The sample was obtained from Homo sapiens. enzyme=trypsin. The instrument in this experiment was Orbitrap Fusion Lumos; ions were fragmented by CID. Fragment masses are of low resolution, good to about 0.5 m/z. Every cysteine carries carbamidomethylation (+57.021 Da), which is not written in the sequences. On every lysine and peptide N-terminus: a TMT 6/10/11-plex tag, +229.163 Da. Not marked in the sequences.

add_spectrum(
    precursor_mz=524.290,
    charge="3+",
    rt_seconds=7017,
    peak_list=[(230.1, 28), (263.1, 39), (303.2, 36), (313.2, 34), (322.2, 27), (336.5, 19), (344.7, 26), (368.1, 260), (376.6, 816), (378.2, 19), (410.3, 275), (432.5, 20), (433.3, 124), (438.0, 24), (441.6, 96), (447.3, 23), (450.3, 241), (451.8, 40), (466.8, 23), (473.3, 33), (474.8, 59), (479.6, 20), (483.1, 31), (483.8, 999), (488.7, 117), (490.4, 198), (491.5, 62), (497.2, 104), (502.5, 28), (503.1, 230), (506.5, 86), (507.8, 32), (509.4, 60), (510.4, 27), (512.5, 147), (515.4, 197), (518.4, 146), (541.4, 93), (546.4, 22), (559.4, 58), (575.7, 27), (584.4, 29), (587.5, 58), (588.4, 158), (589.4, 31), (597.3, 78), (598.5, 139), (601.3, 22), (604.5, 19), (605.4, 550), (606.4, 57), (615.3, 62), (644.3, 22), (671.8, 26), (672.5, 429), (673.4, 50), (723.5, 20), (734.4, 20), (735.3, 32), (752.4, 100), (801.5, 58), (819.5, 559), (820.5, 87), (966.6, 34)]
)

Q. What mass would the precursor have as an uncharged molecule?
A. A neutral mass of 1569.848 Da follows from (m/z − 1.00728) × 3.

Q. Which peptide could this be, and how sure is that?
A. VTELFM[Oxidation]DNK
P(correct): 99%

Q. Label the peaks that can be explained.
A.
- 303.2: y3^2+
- 376.6: y4^2+
- 410.3: b5^2+
- 450.3: y5^2+
- 473.3: y2-NH3
- 483.8: b6^2+
- 490.4: y2
- 491.5: y2 13C
- 518.4: parent-H2O^3+
- 541.4: b7^2+ or b3-H2O
- 559.4: b3
- 587.5: y3-H2O
- 588.4: y3-NH3
- 598.5: b8^2+
- 605.4: y3
- 606.4: y3 13C
- 672.5: b4
- 673.4: b4 13C
- 752.4: y4
- 801.5: b5-H2O
- 819.5: b5
- 820.5: b5 13C
- 966.6: b6

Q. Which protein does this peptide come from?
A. Kinesin-like protein KIF11 (KIF11, P52732), residues 436 to 444.

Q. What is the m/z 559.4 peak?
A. Assignment for m/z 559.4: b3, i.e. the first 3 residues (VTE), charge 1+.

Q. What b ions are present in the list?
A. b3, b4, b5, b6 and b8.

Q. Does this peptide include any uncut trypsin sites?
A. None were missed.